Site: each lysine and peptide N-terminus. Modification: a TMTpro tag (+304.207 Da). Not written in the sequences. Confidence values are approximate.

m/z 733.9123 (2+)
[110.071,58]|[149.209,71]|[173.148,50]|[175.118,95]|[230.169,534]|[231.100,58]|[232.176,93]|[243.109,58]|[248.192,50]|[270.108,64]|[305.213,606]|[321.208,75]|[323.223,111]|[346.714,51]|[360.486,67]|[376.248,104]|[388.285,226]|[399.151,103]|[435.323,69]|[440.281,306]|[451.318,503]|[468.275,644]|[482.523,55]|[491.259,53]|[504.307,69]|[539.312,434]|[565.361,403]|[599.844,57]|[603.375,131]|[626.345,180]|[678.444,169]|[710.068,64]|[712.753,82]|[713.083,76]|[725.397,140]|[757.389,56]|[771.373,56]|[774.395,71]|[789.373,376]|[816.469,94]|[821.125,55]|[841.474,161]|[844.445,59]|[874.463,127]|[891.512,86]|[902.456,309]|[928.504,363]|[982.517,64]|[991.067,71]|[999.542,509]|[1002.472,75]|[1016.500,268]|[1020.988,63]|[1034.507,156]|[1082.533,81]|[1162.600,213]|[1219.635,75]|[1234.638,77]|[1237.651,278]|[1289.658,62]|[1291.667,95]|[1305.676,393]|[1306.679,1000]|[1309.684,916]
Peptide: YASM(diox)INK
Conf.: 0.90
Formula: C52[13C]14H109N11[15N]4O19S | Calculated monoisotopic mass: 1465.8096 Da | Precursor mass error: +0.3 ppm | Bond coverage: 6 of 6 | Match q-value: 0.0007 | Protein match: NADH dehydrogenase [ubiquinone] 1 alpha subcomplex subunit 3 (Ndufa3, Q9CQ91) | Location: 41-47 | Organism: Mus musculus | Order taken from the database: none
Identified fragments: 468.28 b1; 305.21 intact tag; 999.54 y6; 451.32 y1; 539.31 b2; 565.36 y2; 789.37 b4; 928.50 y5; 902.46 b5; 440.28 a1; 1016.50 b6; 626.35 b3; 678.44 y3; 841.47 y4; 725.40 precursor-NH3^2; 874.46 a5; 982.52 y6-NH3

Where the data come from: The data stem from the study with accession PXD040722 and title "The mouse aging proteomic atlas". Organism(s): Mus musculus. Conditions of this sample: strain: C57BL/6J; genotype: wild type; mixed in run: ages 6, 15, 24 and 30 months. Cleaved with trypsin. Acquired on Orbitrap Fusion Lumos.